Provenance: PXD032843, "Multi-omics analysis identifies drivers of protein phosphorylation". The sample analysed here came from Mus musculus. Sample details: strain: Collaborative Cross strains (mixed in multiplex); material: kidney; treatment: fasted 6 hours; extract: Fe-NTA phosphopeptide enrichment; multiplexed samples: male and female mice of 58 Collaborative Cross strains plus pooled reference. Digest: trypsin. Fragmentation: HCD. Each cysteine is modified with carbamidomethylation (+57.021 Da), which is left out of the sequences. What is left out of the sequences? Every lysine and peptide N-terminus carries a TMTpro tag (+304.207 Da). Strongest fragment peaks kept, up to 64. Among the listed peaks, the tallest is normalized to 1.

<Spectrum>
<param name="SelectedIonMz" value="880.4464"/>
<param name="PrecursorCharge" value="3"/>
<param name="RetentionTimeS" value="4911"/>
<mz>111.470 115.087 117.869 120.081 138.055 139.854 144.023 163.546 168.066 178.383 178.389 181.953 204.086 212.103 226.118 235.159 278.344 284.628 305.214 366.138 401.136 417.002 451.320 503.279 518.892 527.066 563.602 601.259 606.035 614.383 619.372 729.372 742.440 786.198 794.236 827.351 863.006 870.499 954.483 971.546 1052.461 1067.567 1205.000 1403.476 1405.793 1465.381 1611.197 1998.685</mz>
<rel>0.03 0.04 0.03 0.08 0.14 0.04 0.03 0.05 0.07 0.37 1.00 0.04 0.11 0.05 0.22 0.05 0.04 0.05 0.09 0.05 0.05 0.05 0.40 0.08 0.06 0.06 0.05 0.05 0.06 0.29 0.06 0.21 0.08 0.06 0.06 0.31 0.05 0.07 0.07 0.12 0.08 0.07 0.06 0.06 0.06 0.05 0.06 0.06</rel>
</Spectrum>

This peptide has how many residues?
It has 16 residues.

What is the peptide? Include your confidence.
S(ph)EPEPQILDFQTQQYK (99%)

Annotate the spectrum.
120.08 imm. F | 305.21 intact tag | 451.32 y1+ | 503.28 b2-H3PO4+ | 601.26 b2+ | 614.38 y2+ | 729.37 b4-H3PO4+ | 742.44 y3+ | 827.35 b4+ | 870.50 y4+ | 954.48 b6-H3PO4+ | 971.55 y5+ | 1052.46 b6+ | 1067.57 b7-H3PO4+

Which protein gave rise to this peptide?
Peroxisomal acyl-coenzyme A oxidase 1 (Acox1, Q9R0H0), residues 315 to 330 (not unique: other genes encoding it, 2).